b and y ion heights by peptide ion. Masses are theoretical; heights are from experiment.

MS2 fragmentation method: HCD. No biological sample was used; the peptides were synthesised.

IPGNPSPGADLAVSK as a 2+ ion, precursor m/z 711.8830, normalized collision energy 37
147.1128	20	y1
211.1441	13	b2
234.1448	75	y2
268.1656	12	b3
333.2133	22	y3
382.2085	35	b4
404.2504	22	y4
429.2400	27	y9²⁺
472.7560	3	y10²⁺
517.3344	30	y5
521.2824	8	y11²⁺
566.2933	13	b6
632.3614	12	y6
655.3409	11	y14²⁺
663.3461	1	b7
703.3985	6	y7
720.3675	3	b8
760.4199	14	y8
791.4046	3	b9
857.4727	100	y9
906.4316	37	b10
944.5048	19	y10
1019.5156	7	b11
1041.5575	60	y11
1090.5527	7	b12
1155.6005	3	y12
1212.6219	11	y13
1309.6747	3	y14

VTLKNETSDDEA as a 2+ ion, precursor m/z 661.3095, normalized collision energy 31
201.1234	100	b2
219.0975	17	y2
334.1245	16	y3
442.3024	10	b4
494.7509	20	b9²⁺
552.2644	66	b10²⁺
556.3453	9	b5
616.7857	16	b11²⁺
685.3879	30	b6
786.4356	43	b7
873.4677	9	b8
988.4946	37	b9
1008.4116	34	y9
1103.5215	87	b10
1121.4957	30	y10

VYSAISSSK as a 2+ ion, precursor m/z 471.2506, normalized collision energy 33
147.1128	7	y1
234.1448	11	y2
263.1390	15	b2
321.1768	18	y3
350.1711	2	b3
408.2089	42	y4
521.2930	19	y5
592.3301	17	y6
679.3621	100	y7
842.4254	25	y8

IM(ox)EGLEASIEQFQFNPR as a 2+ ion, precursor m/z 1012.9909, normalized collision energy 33
175.1190	22	y1
261.1267	57	b2
272.1717	70	y2
386.2146	34	y3
390.1693	24	b3
447.1908	59	b4
533.2831	36	y4
560.2748	11	b5
661.3416	37	y5
689.3174	9	b6
760.3546	4	b7
808.4100	42	y6
847.3866	2	b8
936.4686	48	y7
1065.5112	88	y8
1178.5953	42	y9
1265.6273	100	y10
1336.6644	96	y11
1465.7070	71	y12
1578.7911	14	y13
1635.8125	24	y14
1764.8551	27	y15

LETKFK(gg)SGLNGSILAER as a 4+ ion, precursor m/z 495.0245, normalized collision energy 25
175.1190	6	y1
243.1339	19	b2
244.6450	16	y4²⁺
301.1870	4	y5²⁺
304.1616	8	y2
344.1816	3	b3
375.1987	65	y3
411.5593	2	b10³⁺
430.5665	1	b11³⁺
431.2451	1	b6²⁺
459.5771	2	b12³⁺
472.2766	2	b4
488.2827	100	y4
503.2718	1	b8²⁺
559.8138	4	b9²⁺
578.9881	1	y15³⁺
601.3668	23	y5
616.8353	3	b10²⁺
619.3450	3	b5
622.0023	2	y16³⁺
645.3461	7	b11²⁺
688.3988	4	y6
688.8621	27	b12²⁺
745.4203	15	y7
859.4632	1	y8
861.4828	2	b6
948.5149	1	b7
1116.6007	2	y11
1118.6205	2	b9

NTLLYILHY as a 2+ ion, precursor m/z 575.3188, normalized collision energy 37
182.0812	8	y1
216.0979	37	b2
319.1401	100	y2
329.1819	14	b3
432.2242	25	y3
442.2660	1	b4
545.3082	12	y4
708.3715	22	y5
821.4556	13	y6
934.5397	6	y7
968.5564	2	b8